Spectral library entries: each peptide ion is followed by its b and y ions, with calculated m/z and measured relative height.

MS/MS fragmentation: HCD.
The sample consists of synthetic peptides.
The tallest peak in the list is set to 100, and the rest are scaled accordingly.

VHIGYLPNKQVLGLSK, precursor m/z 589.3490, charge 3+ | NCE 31
147.113	9	y1
234.145	15	y2
237.135	37	b2
347.229	3	y3
350.219	13	b3
404.250	17	y4
407.240	4	b4
511.793	3	b9^2
517.334	18	y5
542.330	100	y10^2
570.303	28	b5
575.822	2	b10^2
598.872	12	y11^2
616.403	18	y6
625.356	2	b11^2
680.403	5	y12^2
683.388	44	b6
708.914	5	y13^2
710.409	1	b13^2
744.461	22	y7
765.456	6	y14^2
780.440	2	b7
833.986	1	y15^2
986.599	6	y9
1022.578	2	b9
1083.652	19	y10

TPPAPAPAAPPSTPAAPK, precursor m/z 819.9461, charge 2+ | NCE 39
147.113	18	y1
199.108	56	b2
244.166	100	y2
296.160	57	b3
315.203	20	y3
367.198	29	b4
386.240	3	y4
433.243	17	y9^2
464.250	3	b5
468.761	1	y10^2
483.293	62	y5
535.287	5	b6
552.806	4	y12^2
584.340	8	y6
588.325	1	y13^2
671.372	4	y7
672.370	1	y15^2
703.377	1	b8
768.425	16	y8
769.422	8	y17^2
774.414	8	b9
865.478	91	y9
936.515	11	y10
1007.552	3	y11
1055.552	4	b12
1104.605	14	y12
1175.642	2	y13
1272.695	8	y14
1343.732	2	y15
1440.785	3	y16

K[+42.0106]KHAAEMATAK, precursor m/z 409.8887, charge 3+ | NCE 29
147.113	100	y1
218.150	49	y2
218.637	58	b3^2
254.156	55	b4^2
289.674	40	b5^2
299.208	10	b2
319.198	46	y3
354.195	80	b6^2
390.235	64	y4
419.716	29	b7^2
436.267	93	b3
465.229	7	y9^2
505.758	8	b9^2
507.304	39	b4
521.275	82	y5
578.341	22	b5
650.318	78	y6
707.383	36	b6
721.355	40	y7
792.392	12	y8
909.461	9	b8

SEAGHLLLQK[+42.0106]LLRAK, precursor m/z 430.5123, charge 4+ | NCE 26
147.113	3	y1
217.082	20	b2
218.150	1	y2
244.171	1	y4^2
298.145	1	b6^2
300.713	3	y5^2
374.251	5	y3
385.766	4	y6^2
449.795	7	y7^2
458.970	22	y11^3
475.259	1	b9^2
477.977	15	y12^3
482.199	3	b5
487.335	20	y4
501.656	100	y13^3
506.337	15	y8^2
544.670	6	y14^3
562.879	19	y9^2
595.283	1	b6
600.419	20	y5
619.421	21	y10^2
687.951	5	y11^2
708.367	2	b7
716.462	4	y12^2
770.525	14	y6
898.583	3	y7

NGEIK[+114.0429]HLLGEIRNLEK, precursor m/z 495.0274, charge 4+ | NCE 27
147.113	9	y1
172.072	8	b2
301.114	8	b3
386.737	23	y6^2
397.201	3	b6^2
414.198	1	b4
441.258	10	y11^3
479.769	19	y8^2
510.285	1	b8^2
521.970	13	y12^3
536.311	20	y9^2
559.665	31	y13^3
592.854	12	y10^2
602.679	18	y14^3
610.999	7	b15^3
621.686	100	y15^3
782.452	5	y12^2
793.395	4	b6
851.473	2	b14^2
958.532	2	y8